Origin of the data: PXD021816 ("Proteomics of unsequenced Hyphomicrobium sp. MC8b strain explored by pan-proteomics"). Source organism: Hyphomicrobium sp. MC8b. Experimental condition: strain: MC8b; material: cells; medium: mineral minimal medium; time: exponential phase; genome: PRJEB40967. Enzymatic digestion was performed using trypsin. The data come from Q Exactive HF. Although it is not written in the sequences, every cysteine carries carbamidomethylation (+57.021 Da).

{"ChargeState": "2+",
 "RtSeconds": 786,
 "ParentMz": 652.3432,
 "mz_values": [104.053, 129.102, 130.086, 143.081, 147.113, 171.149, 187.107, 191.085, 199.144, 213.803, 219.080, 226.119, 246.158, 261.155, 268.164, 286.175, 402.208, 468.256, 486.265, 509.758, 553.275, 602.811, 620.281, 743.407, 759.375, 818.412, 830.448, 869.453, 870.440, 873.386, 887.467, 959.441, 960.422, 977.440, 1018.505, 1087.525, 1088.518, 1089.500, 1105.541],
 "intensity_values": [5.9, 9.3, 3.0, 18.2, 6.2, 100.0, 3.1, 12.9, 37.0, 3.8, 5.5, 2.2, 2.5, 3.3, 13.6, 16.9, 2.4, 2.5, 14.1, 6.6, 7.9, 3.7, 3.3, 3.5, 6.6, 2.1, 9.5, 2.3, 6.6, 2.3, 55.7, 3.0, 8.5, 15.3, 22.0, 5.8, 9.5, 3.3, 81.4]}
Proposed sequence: VVSMGSTRPGANK
Probability correct: 0.99
Modifications: none; Explained intensity: 87%; Bond coverage: 9 of 12; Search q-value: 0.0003; Neutral mass: 1302.672 Da; Order not shown by the fragments: T7-R8, P9-A11
Annotated peaks: imm. M 104.053, y1-H2O 129.102, y1-NH3 130.086, y1 147.113, a2 171.149, VS internal 187.107, SM-CO internal 191.085, b2 199.144, SM internal 219.080, PGA internal 226.119, y2 261.155, b3-H2O 268.164, b3 286.175, GSTR internal 402.208, y5 486.265, y10^2+ 509.758, y11^2+ 553.275, y12^2+ 602.811, y7 743.407, b8 818.412, y8 830.448, y9-H2O 869.453, y9-NH3 870.440, y9 887.467, y10 1018.505, y11-H2O 1087.525, y11-NH3 1088.518, y11 1105.541